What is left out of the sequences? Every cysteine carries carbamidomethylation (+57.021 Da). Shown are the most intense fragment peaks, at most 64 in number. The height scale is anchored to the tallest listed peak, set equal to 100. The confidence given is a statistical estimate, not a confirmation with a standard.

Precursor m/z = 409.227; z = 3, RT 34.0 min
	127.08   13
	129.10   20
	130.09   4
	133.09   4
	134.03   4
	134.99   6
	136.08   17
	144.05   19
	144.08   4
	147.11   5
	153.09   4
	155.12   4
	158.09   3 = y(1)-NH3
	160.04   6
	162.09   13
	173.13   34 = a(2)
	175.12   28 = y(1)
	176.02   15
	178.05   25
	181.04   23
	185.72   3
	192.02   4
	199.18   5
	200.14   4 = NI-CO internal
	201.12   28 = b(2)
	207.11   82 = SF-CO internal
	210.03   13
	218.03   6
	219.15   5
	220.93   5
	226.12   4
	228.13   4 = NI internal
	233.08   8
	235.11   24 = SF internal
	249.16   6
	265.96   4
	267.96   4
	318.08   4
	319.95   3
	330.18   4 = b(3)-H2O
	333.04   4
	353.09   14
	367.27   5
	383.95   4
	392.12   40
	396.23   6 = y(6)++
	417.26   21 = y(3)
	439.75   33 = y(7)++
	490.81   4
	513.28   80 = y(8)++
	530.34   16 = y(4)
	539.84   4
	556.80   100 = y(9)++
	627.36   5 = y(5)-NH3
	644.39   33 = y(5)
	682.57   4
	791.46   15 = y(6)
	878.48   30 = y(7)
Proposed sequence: LSFSFNINKR, confident, 99%
Chemical formula: C56H88N16O15 | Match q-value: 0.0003 | Source protein: RCR-type E3 ubiquitin transferase (DDB_G0284853, Q54P29) | Taxon: Dictyostelium discoideum | Stretches of unproven order: N8-K9

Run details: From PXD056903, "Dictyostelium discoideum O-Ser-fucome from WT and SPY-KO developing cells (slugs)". This sample is of Dictyostelium discoideum origin. Conditions of this sample: strain: AX3; genotype: wild type; treatment: immunoprecipitation with anti-O-Ser-fucose antibody; extract: anti-FOS immunoprecipitate. The proteins underwent trypsin digestion. Instrument used: Q Exactive Plus. Fragmentation used: HCD.